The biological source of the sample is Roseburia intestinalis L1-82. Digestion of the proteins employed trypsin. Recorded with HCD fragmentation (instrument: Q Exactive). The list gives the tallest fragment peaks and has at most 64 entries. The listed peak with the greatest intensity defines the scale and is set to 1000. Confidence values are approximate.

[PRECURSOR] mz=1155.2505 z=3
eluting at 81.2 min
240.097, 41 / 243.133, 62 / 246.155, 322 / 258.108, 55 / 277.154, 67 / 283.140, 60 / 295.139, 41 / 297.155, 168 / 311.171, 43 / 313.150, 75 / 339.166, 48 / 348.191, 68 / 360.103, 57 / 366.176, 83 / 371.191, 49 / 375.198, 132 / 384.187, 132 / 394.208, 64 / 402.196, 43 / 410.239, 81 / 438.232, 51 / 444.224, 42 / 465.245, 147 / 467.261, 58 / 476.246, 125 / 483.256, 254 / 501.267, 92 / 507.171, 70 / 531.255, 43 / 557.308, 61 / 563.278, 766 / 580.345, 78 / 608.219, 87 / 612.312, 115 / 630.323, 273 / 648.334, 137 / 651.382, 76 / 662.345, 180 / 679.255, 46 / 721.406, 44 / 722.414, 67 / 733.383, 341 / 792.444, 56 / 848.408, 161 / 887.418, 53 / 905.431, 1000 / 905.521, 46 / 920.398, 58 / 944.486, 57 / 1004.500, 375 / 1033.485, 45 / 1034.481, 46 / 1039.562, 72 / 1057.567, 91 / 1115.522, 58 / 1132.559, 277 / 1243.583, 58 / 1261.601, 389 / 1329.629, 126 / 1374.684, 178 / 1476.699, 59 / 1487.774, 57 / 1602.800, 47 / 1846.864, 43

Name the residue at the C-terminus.
Arginine [R].

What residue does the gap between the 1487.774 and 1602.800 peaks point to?
The gap amounts to 115.026; the matching residue is aspartate (D) at residue mass 115.027.

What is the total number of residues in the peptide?
34 residues long.

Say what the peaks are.
ion	m/z
y2	246.155
y3	375.198
y4	476.246
y5	563.278
y6	662.345
y7	733.383
y8	848.408
y9	905.431
y10	1004.500
y11	1132.559
y12	1261.601
y13	1374.684
y14	1487.774
y15	1602.800
y17	1846.864
b5	402.196
b6	501.267
b7	648.334
b10	944.486
b11	1057.567
y9-H2O	887.418
y11-NH3	1115.522
y12-H2O	1243.583
b4-H2O	283.140
b5-H2O	384.187
b6-H2O	483.256
b7-H2O	630.323
b11-H2O	1039.562
int EQ-H2O	240.097
int LE	243.133
int EQ	258.108
int PQA	297.155
int TVF	348.191
int DED	360.103
int LEQ	371.191
int PQAI	410.239
int FPQA	444.224
int PQAIG	467.261
int FDED	507.171
int PQAIGL	580.345

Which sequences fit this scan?
AGTATVFPQAIGLAATFDEDLLEQVGDAVSTEAR - 0.99

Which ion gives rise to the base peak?
Peak at m/z 905.431, assigned y9: the last 9 residues (GDAVSTEAR), charge 1+.

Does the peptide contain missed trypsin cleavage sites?
Missed sites: 0.